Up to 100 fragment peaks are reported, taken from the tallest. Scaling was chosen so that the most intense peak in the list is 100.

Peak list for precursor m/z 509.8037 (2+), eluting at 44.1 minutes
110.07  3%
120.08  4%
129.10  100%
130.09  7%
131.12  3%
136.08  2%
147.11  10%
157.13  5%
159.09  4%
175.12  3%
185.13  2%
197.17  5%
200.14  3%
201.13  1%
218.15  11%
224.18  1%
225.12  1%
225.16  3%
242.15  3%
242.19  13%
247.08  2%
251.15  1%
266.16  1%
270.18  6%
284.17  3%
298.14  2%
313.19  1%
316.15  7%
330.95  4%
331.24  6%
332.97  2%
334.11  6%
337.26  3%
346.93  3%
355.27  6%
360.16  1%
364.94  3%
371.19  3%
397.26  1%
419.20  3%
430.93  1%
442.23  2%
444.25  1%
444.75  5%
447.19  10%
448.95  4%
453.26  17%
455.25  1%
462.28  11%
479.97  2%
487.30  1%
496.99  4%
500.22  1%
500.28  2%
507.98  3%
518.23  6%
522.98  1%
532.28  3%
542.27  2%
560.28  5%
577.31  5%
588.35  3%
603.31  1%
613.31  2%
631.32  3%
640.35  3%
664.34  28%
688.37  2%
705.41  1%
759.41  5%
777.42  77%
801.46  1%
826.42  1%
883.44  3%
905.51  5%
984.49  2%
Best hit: LKLSDMLAK (almost certain, 99%)
Mods: none
Bond coverage: 8 of 8
Source protein: Pleckstrin homology domain-containing family G member 5 (PLEKHG5, O94827)
Species: Homo sapiens
Measured neutral mass: 1017.593 Da
Stretches of unproven order: none
Identified fragments: 129.10 -> y1-H2O, 130.09 -> y1-NH3, 147.11 -> y1, 157.13 -> int(LA-CO), 185.13 -> int(LA), 200.14 -> y2-H2O, 201.13 -> y2-NH3, 218.15 -> y2, 224.18 -> b2-H2O, 225.16 -> b2-NH3, 242.19 -> b2, 247.08 -> int(DM), 298.14 -> int(LSD-H2O), 316.15 -> int(LSD), 331.24 -> y3, 334.11 -> int(SDM), 337.26 -> b3-H2O, 355.27 -> b3, 360.16 -> int(DML), 444.25 -> int(KLSD), 444.75 -> y8-NH3++, 447.19 -> int(LSDM), 453.26 -> y8++, 462.28 -> y4, 560.28 -> y5-NH3, 577.31 -> y5, 664.34 -> y6, 688.37 -> b6, 759.41 -> y7-H2O, 777.42 -> y7, 801.46 -> b7, 905.51 -> y8

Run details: The sample analysed here came from Homo sapiens. Proteins were cut into peptides with trypsin. Fragmented by HCD.